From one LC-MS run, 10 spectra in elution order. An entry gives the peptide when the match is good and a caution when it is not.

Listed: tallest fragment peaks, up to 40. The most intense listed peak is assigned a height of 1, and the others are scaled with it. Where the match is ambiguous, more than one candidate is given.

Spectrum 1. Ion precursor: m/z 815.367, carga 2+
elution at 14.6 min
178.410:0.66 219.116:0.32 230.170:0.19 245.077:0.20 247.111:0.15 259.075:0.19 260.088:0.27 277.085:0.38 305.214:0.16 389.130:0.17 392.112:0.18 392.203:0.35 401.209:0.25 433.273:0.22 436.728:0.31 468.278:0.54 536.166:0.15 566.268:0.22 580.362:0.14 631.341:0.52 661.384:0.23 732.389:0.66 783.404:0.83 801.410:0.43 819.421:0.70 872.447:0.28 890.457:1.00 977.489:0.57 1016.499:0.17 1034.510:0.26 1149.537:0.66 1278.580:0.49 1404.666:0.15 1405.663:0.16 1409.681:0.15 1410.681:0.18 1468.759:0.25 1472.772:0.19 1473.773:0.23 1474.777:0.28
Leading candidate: (+304.21)-YYTSASGDEM(+15.99)VS (0.99)
Mods: a TMTpro tag on the N-terminus and oxidation on M10; Matched intensity: 62%; Bonds covered: 9 of 11; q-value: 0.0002; Protein match: Heat shock protein HSP 90-alpha (HSP90AA1, P07900); Taxon: Homo sapiens; Measured neutral mass: 1628.719 Da; Specificity: one end was not made by the enzyme; Order taken from the database: M10-S12
Labelled peaks:
178.410:0.66[?] 219.116:0.32[internal-M(+15.99)V-CO] 230.170:0.19[?] 245.077:0.20[internal-DE] 247.111:0.15[internal-M(+15.99)V] 259.075:0.19[internal-EM(+15.99)-H2O] 260.088:0.27[internal-SGD] 277.085:0.38[internal-EM(+15.99)] 305.214:0.16[tag ion] 389.130:0.17[internal-SGDE] 392.112:0.18[internal-DEM(+15.99)] 392.203:0.35[?] 401.209:0.25[?] 433.273:0.22[?] 436.728:0.31[?] 468.278:0.54[b1+] 536.166:0.15[?] 566.268:0.22[?] 580.362:0.14[?] 631.341:0.52[b2+] 661.384:0.23[?] 732.389:0.66[b3+] 783.404:0.83[?] 801.410:0.43[b4-H2O+] 819.421:0.70[b4+] 872.447:0.28[b5-H2O+] 890.457:1.00[b5+] 977.489:0.57[b6+] 1016.499:0.17[b7-H2O+] 1034.510:0.26[b7+] 1149.537:0.66[b8+] 1278.580:0.49[b9+] 1404.666:0.15[?] 1405.663:0.16[?] 1409.681:0.15[?] 1410.681:0.18[?] 1468.759:0.25[?] 1472.772:0.19[?] 1473.773:0.23[?] 1474.777:0.28[?]

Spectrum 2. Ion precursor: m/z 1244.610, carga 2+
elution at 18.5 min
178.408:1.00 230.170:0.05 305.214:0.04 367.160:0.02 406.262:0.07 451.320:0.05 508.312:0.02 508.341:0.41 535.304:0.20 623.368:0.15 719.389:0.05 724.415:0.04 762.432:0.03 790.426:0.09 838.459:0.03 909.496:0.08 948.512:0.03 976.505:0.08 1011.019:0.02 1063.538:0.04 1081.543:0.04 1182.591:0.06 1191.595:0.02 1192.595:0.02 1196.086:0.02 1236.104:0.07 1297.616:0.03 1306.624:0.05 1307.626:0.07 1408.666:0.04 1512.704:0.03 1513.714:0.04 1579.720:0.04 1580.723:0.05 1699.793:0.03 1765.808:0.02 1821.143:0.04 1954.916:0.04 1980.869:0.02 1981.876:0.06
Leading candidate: (+304.21)-TEPSAWSQDTGDANTN(+0.98)GK(+304.21) (0.99)
Mods: a TMTpro tag on the N-terminus, deamidation on N16 and a TMTpro tag on K18; Matched intensity: 59%; Bonds covered: 15 of 17; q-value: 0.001; Protein match: Protein LYRIC (MTDH, Q86UE4); Taxon: Homo sapiens; Measured neutral mass: 2487.205 Da; Order taken from the database: P3-S4, G11-D12
Labelled peaks:
178.408:1.00[?] 230.170:0.05[?] 305.214:0.04[tag ion] 367.160:0.02[?] 406.262:0.07[b1+] 451.320:0.05[y1+] 508.312:0.02[?] 508.341:0.41[y2+] 535.304:0.20[b2+] 623.368:0.15[y3+] 719.389:0.05[b4+] 724.415:0.04[y4+] 762.432:0.03[a5+] 790.426:0.09[b5+] 838.459:0.03[y5+] 909.496:0.08[y6+] 948.512:0.03[a6+] 976.505:0.08[b6+] 1011.019:0.02[?] 1063.538:0.04[b7+] 1081.543:0.04[y8+] 1182.591:0.06[y9+] 1191.595:0.02[b8+] 1192.595:0.02[b8+ iso1] 1196.086:0.02[?] 1236.104:0.07[prec-NH3++] 1297.616:0.03[y10+] 1306.624:0.05[b9+] 1307.626:0.07[b9+ iso1] 1408.666:0.04[?] 1512.704:0.03[y12+] 1513.714:0.04[y12+ iso1] 1579.720:0.04[b12+] 1580.723:0.05[b12+ iso1] 1699.793:0.03[?] 1765.808:0.02[?] 1821.143:0.04[?] 1954.916:0.04[?] 1980.869:0.02[b16+] 1981.876:0.06[?]

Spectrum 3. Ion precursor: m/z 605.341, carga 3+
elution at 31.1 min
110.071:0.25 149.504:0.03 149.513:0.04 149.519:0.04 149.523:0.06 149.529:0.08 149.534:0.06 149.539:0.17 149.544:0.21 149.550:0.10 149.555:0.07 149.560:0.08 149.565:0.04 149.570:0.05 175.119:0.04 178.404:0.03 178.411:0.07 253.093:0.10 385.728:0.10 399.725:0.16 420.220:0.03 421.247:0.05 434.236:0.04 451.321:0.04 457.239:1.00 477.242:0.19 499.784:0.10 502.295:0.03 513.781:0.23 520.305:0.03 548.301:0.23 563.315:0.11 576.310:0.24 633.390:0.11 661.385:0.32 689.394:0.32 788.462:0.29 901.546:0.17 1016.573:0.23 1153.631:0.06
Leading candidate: (+304.21)-S(+27.99)QIHDIVLVGGSTR (0.80); anything else (0.20)
Measured neutral mass: 1813.001 Da
Labelled peaks:
110.071:0.25[immonium H] 149.504:0.03[?] 149.513:0.04[?] 149.519:0.04[?] 149.523:0.06[?] 149.529:0.08[?] 149.534:0.06[?] 149.539:0.17[?] 149.544:0.21[?] 149.550:0.10[?] 149.555:0.07[?] 149.560:0.08[?] 149.565:0.04[?] 149.570:0.05[?] 175.119:0.04[y1+] 178.404:0.03[?] 178.411:0.07[?] 253.093:0.10[internal-HD] 385.728:0.10[y8-H2O++] 399.725:0.16[b4++] 420.220:0.03[y4+] 421.247:0.05[?] 434.236:0.04[?] 451.321:0.04[?] 457.239:1.00[b5++] 477.242:0.19[y5+] 499.784:0.10[y10-H2O++] 502.295:0.03[?] 513.781:0.23[b6++] 520.305:0.03[a2+] 548.301:0.23[b2+] 563.315:0.11[b7++] 576.310:0.24[y6+] 633.390:0.11[a3+] 661.385:0.32[b3+] 689.394:0.32[y7+] 788.462:0.29[y8+] 901.546:0.17[y9+] 1016.573:0.23[y10+] 1153.631:0.06[y11+]

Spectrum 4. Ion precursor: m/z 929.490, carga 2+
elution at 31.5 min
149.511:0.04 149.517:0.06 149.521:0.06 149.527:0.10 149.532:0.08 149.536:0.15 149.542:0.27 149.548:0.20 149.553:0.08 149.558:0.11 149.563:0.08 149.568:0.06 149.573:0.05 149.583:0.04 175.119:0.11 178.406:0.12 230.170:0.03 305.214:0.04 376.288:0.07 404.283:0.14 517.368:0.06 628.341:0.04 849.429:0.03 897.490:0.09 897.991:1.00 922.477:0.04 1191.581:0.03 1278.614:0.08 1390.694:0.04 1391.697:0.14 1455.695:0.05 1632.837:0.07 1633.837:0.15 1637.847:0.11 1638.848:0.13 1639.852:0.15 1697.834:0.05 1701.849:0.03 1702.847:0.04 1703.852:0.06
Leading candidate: (+304.21)-VLSGGTTM(+15.99)YPGIADR (0.75); anything else (0.25)
Measured neutral mass: 1856.965 Da
Labelled peaks:
149.511:0.04[?] 149.517:0.06[?] 149.521:0.06[?] 149.527:0.10[?] 149.532:0.08[?] 149.536:0.15[?] 149.542:0.27[?] 149.548:0.20[?] 149.553:0.08[?] 149.558:0.11[?] 149.563:0.08[?] 149.568:0.06[?] 149.573:0.05[?] 149.583:0.04[?] 175.119:0.11[y1+] 178.406:0.12[?] 230.170:0.03[?] 305.214:0.04[tag ion] 376.288:0.07[a1+] 404.283:0.14[b1+] 517.368:0.06[b2+] 628.341:0.04[y6+] 849.429:0.03[?] 897.490:0.09[prec-CH4SO++] 897.991:1.00[?] 922.477:0.04[?] 1191.581:0.03[?] 1278.614:0.08[?] 1390.694:0.04[y14-CH4SO+] 1391.697:0.14[?] 1455.695:0.05[?] 1632.837:0.07[?] 1633.837:0.15[?] 1637.847:0.11[?] 1638.848:0.13[?] 1639.852:0.15[?] 1697.834:0.05[?] 1701.849:0.03[?] 1702.847:0.04[?] 1703.852:0.06[?]

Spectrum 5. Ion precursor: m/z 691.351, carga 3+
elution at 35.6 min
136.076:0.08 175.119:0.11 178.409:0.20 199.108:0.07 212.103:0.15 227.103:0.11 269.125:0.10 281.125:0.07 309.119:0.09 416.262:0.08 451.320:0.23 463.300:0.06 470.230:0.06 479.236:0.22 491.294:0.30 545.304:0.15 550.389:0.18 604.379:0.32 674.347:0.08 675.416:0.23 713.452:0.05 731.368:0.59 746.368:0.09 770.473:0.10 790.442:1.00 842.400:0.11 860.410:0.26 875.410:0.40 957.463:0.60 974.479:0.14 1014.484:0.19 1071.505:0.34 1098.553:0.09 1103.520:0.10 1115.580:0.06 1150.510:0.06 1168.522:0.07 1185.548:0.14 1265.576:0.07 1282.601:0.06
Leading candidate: (+304.21)-WLADPNGGPEGEEQIR (0.99)
Mods: a TMTpro tag on the N-terminus; Matched intensity: 76%; Bonds covered: 14 of 15; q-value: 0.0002; Protein match: Vinculin (VCL, P18206); Taxon: Homo sapiens; Measured neutral mass: 2071.031 Da; Specificity: one end was not made by the enzyme; Order taken from the database: Q14-I15
Labelled peaks:
136.076:0.08[?] 175.119:0.11[y1+] 178.409:0.20[?] 199.108:0.07[internal-PE-CO] 212.103:0.15[internal-PN] 227.103:0.11[internal-PE] 269.125:0.10[internal-PNG] 281.125:0.07[?] 309.119:0.09[?] 416.262:0.08[y3+] 451.320:0.23[?] 463.300:0.06[a1+] 470.230:0.06[y8-H2O++] 479.236:0.22[y8++] 491.294:0.30[b1+] 545.304:0.15[y4+] 550.389:0.18[?] 604.379:0.32[b2+] 674.347:0.08[y5+] 675.416:0.23[b3+] 713.452:0.05[?] 731.368:0.59[y6+] 746.368:0.09[?] 770.473:0.10[?] 790.442:1.00[b4+] 842.400:0.11[y7-H2O+] 860.410:0.26[y7+] 875.410:0.40[?] 957.463:0.60[y8+] 974.479:0.14[?] 1014.484:0.19[y9+] 1071.505:0.34[y10+] 1098.553:0.09[b8-NH3+] 1103.520:0.10[?] 1115.580:0.06[b8+] 1150.510:0.06[?] 1168.522:0.07[y11-NH3+] 1185.548:0.14[y11+] 1265.576:0.07[y12-NH3+] 1282.601:0.06[y12+]

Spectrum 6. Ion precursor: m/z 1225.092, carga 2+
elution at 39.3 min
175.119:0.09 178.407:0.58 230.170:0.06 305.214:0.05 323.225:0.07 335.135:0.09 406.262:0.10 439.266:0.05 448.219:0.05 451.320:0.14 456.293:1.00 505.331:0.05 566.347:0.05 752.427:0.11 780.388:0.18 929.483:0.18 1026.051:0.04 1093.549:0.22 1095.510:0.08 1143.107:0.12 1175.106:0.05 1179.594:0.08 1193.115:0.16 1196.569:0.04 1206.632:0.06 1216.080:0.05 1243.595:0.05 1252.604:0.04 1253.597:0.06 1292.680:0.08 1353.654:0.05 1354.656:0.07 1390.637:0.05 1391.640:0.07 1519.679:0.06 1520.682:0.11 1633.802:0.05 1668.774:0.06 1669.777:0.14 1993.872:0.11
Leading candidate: (+304.21)-TVC(+57.02)DWETGHEPFNDPALR with an M+1 precursor (0.90)
Mods: a TMTpro tag on the N-terminus and carbamidomethylation on C3; Matched intensity: 53%; Bonds covered: 9 of 17; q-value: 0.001; Protein match: Cytoplasmic FMR1-interacting protein 1 (CYFIP1, Q7L576); Taxon: Homo sapiens; Measured neutral mass: 2448.169 Da (M+1 peak); Order taken from the database: C3-D4, W5-E6, G8-H9, P11-D14, P15-L17
Labelled peaks:
175.119:0.09[y1+] 178.407:0.58[?] 230.170:0.06[?] 305.214:0.05[tag ion] 323.225:0.07[?] 335.135:0.09[?] 406.262:0.10[b1+] 439.266:0.05[y4-NH3+] 448.219:0.05[?] 451.320:0.14[?] 456.293:1.00[y4+] 505.331:0.05[b2+] 566.347:0.05[?] 752.427:0.11[?] 780.388:0.18[b4+] 929.483:0.18[y8+] 1026.051:0.04[?] 1093.549:0.22[?] 1095.510:0.08[b6+] 1143.107:0.12[?] 1175.106:0.05[?] 1179.594:0.08[?] 1193.115:0.16[?] 1196.569:0.04[?] 1206.632:0.06[?] 1216.080:0.05[prec-NH3++] 1243.595:0.05[?] 1252.604:0.04[y11+] 1253.597:0.06[y11+ iso1] 1292.680:0.08[?] 1353.654:0.05[y12+] 1354.656:0.07[y12+ iso1] 1390.637:0.05[b9+] 1391.640:0.07[b9+ iso1] 1519.679:0.06[b10+] 1520.682:0.11[b10+ iso1] 1633.802:0.05[?] 1668.774:0.06[y14+] 1669.777:0.14[y14+ iso1] 1993.872:0.11[?]

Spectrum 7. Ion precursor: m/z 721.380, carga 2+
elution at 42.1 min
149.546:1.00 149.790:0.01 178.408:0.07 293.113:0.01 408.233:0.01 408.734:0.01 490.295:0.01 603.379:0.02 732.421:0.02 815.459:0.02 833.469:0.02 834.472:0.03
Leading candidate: (+304.21)-AGGIETIANEY (0.90)
Mods: a TMTpro tag on the N-terminus; Matched intensity: 9%; Bonds covered: 4 of 10; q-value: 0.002; Protein match: Heat shock 70 kDa protein 4 (HSPA4, P34932); Taxon: Homo sapiens; Measured neutral mass: 1440.745 Da; Specificity: one end was not made by the enzyme; Order taken from the database: A1-G3, I7-Y11
Labelled peaks:
149.546:1.00[?] 149.790:0.01[?] 178.408:0.07[?] 293.113:0.01[y2-H2O+] 408.233:0.01[?] 408.734:0.01[?] 490.295:0.01[b3+] 603.379:0.02[b4+] 732.421:0.02[b5+] 815.459:0.02[b6-H2O+] 833.469:0.02[b6+] 834.472:0.03[?]

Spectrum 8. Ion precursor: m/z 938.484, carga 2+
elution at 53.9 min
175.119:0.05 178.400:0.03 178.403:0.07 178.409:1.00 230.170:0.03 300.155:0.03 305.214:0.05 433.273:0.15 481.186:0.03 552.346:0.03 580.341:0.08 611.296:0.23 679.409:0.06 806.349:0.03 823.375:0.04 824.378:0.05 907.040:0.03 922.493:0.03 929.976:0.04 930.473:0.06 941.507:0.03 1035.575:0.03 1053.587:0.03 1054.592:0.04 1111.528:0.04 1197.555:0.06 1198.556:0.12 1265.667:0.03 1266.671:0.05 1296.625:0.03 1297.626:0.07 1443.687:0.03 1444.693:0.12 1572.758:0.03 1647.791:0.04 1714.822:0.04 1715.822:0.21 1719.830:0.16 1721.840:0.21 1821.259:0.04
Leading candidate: (+304.21)-QFVSSSLPDIC(+57.02)YR (0.99)
Mods: a TMTpro tag on the N-terminus and carbamidomethylation on C11; Matched intensity: 32%; Bonds covered: 6 of 12; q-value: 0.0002; Protein match: CCHC-type zinc finger nucleic acid binding protein (CNBP, P62633); Taxon: Homo sapiens; Measured neutral mass: 1874.953 Da; Specificity: one end was not made by the enzyme; Order taken from the database: S4-L7, P8-D9, I10-Y12
Labelled peaks:
175.119:0.05[y1+] 178.400:0.03[?] 178.403:0.07[?] 178.409:1.00[?] 230.170:0.03[?] 300.155:0.03[?] 305.214:0.05[tag ion] 433.273:0.15[b1+] 481.186:0.03[y3-NH3+] 552.346:0.03[a2+] 580.341:0.08[b2+] 611.296:0.23[y4+] 679.409:0.06[b3+] 806.349:0.03[y6-NH3+] 823.375:0.04[y6+] 824.378:0.05[?] 907.040:0.03[?] 922.493:0.03[b6-H2O+] 929.976:0.04[prec-NH3++] 930.473:0.06[prec-NH3++ iso1] 941.507:0.03[?] 1035.575:0.03[b7-H2O+] 1053.587:0.03[b7+] 1054.592:0.04[b7+ iso1] 1111.528:0.04[?] 1197.555:0.06[y10+] 1198.556:0.12[?] 1265.667:0.03[b9+] 1266.671:0.05[?] 1296.625:0.03[y11+] 1297.626:0.07[?] 1443.687:0.03[y12+] 1444.693:0.12[?] 1572.758:0.03[?] 1647.791:0.04[?] 1714.822:0.04[?] 1715.822:0.21[?] 1719.830:0.16[?] 1721.840:0.21[?] 1821.259:0.04[?]

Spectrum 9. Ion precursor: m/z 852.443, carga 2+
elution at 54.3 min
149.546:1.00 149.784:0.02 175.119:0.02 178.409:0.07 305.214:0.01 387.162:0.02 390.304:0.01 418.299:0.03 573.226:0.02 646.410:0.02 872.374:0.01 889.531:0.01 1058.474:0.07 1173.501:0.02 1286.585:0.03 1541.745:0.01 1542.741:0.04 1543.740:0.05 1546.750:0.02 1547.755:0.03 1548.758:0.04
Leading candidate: (+304.21)-ILDSVGIEADD(-18.01)DR (0.40); (+304.21)-ILDSVGIEADDD(-18.01)R (0.40); (+304.21)-ILDSVGIEAD(-18.01)DDR (0.05)
Same sequence; the site is what is uncertain.
Protein match: Large ribosomal subunit protein P2 (RPLP2, P05387); Taxon: Homo sapiens; Measured neutral mass: 1702.871 Da
Labelled peaks, assuming the first:
149.546:1.00[?] 149.784:0.02[?] 175.119:0.02[y1+] 178.409:0.07[?] 305.214:0.01[tag ion] 387.162:0.02[y3+] 390.304:0.01[a1+] 418.299:0.03[b1+] 573.226:0.02[y5+] 646.410:0.02[b3+] 872.374:0.01[y8+] 889.531:0.01[b6+] 1058.474:0.07[y10+] 1173.501:0.02[y11+] 1286.585:0.03[y12+] 1541.745:0.01[?] 1542.741:0.04[?] 1543.740:0.05[?] 1546.750:0.02[?] 1547.755:0.03[?] 1548.758:0.04[?]

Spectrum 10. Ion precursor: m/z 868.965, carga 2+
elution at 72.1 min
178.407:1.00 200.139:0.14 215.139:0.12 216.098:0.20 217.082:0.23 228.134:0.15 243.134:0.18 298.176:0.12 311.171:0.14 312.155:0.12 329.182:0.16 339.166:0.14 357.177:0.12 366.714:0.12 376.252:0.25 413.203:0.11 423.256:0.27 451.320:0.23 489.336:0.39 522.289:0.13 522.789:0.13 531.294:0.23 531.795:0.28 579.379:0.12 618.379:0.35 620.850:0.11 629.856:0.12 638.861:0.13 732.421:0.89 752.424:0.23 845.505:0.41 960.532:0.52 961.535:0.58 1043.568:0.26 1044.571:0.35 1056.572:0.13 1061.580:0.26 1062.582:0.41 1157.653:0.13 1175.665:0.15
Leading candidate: (+304.21)-AIENIDTLTNLES (0.99)
Mods: a TMTpro tag on the N-terminus; Matched intensity: 54%; Bonds covered: 7 of 12; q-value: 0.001; Protein match: Protein phosphatase 1 regulatory subunit 7 (PPP1R7, Q15435); Taxon: Homo sapiens; Measured neutral mass: 1735.915 Da; Specificity: one end was not made by the enzyme; Order taken from the database: L8-S13
Labelled peaks:
178.407:1.00[?] 200.139:0.14[internal-NI-CO] 215.139:0.12[internal-TL] 216.098:0.20[internal-TN] 217.082:0.23[y2-H2O+] 228.134:0.15[internal-NI] 243.134:0.18[internal-IE] 298.176:0.12[?] 311.171:0.14[internal-LTN-H2O] 312.155:0.12[?] 329.182:0.16[internal-LTN] 339.166:0.14[internal-IEN-H2O] 357.177:0.12[internal-IEN] 366.714:0.12[?] 376.252:0.25[b1+] 413.203:0.11[?] 423.256:0.27[?] 451.320:0.23[?] 489.336:0.39[b2+] 522.289:0.13[?] 522.789:0.13[?] 531.294:0.23[?] 531.795:0.28[?] 579.379:0.12[?] 618.379:0.35[b3+] 620.850:0.11[?] 629.856:0.12[?] 638.861:0.13[?] 732.421:0.89[b4+] 752.424:0.23[?] 845.505:0.41[b5+] 960.532:0.52[b6+] 961.535:0.58[b6+ iso1] 1043.568:0.26[b7-H2O+] 1044.571:0.35[?] 1056.572:0.13[?] 1061.580:0.26[b7+] 1062.582:0.41[?] 1157.653:0.13[?] 1175.665:0.15[?]

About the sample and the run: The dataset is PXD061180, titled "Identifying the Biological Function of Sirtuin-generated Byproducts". Sampled organism(s): Homo sapiens. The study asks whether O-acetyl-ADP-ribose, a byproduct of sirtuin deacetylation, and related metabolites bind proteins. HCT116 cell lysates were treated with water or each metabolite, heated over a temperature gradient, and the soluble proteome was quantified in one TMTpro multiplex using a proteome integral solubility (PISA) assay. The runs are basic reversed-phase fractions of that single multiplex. Recorded for this sample: strain: HCT116; material: cell lysate; extract: soluble fraction after 48-58 °C heat gradient; multiplexed treatments: water control, O-acetyl-ADP-ribose, ADP-ribose, nicotinamide, NAD, AMP (1 mM each). Protease used: trypsin. Acquisition: HCD on Orbitrap Fusion Lumos.